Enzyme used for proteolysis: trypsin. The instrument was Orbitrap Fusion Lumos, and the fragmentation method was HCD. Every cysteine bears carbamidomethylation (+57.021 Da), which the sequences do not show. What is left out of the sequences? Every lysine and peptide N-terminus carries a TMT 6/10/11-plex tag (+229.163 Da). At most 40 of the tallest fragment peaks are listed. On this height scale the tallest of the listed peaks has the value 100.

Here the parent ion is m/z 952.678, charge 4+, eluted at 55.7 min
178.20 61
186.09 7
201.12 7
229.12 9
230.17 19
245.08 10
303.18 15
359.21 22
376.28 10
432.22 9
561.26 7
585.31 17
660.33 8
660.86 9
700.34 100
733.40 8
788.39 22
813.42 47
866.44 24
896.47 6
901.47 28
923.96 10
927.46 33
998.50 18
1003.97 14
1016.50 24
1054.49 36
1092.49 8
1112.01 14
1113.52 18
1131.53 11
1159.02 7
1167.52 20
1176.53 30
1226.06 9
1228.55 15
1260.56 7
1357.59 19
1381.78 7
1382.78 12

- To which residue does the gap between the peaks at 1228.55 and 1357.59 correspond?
  The separation is 129.04, consistent with glutamate (E) at residue mass 129.04.

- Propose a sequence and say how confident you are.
  EPEDINADDEVEDTCDNKEDDLGAVEEQR, probability 99%

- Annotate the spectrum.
  186.09 = NA internal | 201.12 = DI-CO internal | 229.12 = DI internal | 230.17 = cleaved tag | 245.08 = ED internal | 303.18 = y2 | 359.21 = b1 | 432.22 = y3 | 561.26 = y4 | 585.31 = b3 | 660.33 = y5 | 700.34 = b4 | 788.39 = y7 | 813.42 = b5 | 866.44 = y13++ | 901.47 = y8 | 923.96 = y14++ | 927.46 = b6 | 998.50 = b7 | 1003.97 = y15++ | 1016.50 = y9 | 1054.49 = y16++ | 1112.01 = y17++ | 1113.52 = b8 | 1131.53 = y10 | 1167.52 = y18-H2O++ | 1176.53 = y18++ | 1226.06 = y19++ | 1228.55 = b9 | 1260.56 = y11 | 1357.59 = b10

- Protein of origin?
  Oxysterol-binding protein (Osbpl11, G5E8A0), residues 350 to 378.

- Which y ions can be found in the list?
  y2, y3, y4, y5, y7, y8, y9, y10, y11, y13, y14, y15, y16, y17, y18 and y19.

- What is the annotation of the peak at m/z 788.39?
  Peak at m/z 788.39, assigned y7: the last 7 residues (GAVEEQR), charge 1+.

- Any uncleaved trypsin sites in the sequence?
  Cleavage was missed after K18, for a total of 1.